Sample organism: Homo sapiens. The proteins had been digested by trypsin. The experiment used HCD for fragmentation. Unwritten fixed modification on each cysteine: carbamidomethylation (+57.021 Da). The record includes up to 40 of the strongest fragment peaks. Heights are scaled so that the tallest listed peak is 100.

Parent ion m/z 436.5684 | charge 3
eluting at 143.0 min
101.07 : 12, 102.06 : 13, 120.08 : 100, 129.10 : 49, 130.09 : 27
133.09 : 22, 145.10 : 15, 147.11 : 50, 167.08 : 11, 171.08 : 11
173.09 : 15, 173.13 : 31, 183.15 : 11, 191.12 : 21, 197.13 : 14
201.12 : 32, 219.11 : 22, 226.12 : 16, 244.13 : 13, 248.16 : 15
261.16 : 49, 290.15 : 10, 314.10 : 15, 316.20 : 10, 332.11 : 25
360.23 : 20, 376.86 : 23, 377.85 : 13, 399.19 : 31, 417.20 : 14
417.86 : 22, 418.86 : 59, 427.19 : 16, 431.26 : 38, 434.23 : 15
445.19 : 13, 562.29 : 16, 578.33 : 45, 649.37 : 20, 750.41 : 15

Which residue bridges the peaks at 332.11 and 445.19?
Between the peaks lies a gap of 113.08, matching leucine or isoleucine (L/I), for which the residue mass is 113.08.

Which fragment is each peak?
102.06,a1
120.08,imm F
129.10,y1-H2O
130.09,y1-NH3
145.10,internal-TA-CO
147.11,y1
173.09,internal-TA
191.12,internal-AF-CO
219.11,internal-AF
244.13,y2-NH3
261.16,y2
290.15,internal-AFA
314.10,b3-H2O
332.11,b3
360.23,y3
417.20,a4
427.19,b4-H2O
431.26,y4
445.19,b4
578.33,y5
649.37,y6
750.41,y7

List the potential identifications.
ESDIITAFAVNK
Assignment confidence: very high

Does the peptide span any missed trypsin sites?
It has none.

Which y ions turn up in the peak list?
y1, y2, y3, y4, y5, y6 and y7.

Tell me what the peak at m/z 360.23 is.
The peak at m/z 360.23 is assigned to y3, which represents the last 3 residues (VNK), charge 1+.